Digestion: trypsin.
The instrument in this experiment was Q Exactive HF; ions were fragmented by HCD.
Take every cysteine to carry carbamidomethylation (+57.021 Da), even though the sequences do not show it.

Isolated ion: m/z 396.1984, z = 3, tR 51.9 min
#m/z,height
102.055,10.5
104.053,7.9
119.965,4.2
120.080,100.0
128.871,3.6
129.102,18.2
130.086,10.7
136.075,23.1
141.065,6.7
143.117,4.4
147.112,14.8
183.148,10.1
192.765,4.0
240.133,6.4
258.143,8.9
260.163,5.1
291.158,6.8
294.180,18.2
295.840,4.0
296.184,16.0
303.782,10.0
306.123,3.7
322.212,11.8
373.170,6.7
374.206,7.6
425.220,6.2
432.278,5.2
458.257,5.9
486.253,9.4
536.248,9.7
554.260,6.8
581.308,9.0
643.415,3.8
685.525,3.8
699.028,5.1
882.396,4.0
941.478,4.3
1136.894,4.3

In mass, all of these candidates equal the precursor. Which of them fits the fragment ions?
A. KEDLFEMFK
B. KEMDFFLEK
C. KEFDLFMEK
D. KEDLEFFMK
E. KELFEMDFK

A fits best. Matched ions (b and y): 7 for A, 2 for B, 3 for C, 5 for D and 3 for E.

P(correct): 0.99
Peaks accounted for: 147.11 y(1), 294.18 y(2), 425.22 y(3), 554.26 y(4), 258.14 b(2), 373.17 b(3), 486.25 b(4), 129.10 y(1)-H2O, 130.09 y(1)-NH3, 536.25 y(4)-H2O, 240.13 b(2)-H2O, 458.26 a(4), 102.06 Imm-E, 104.05 Imm-M, 120.08 Imm-F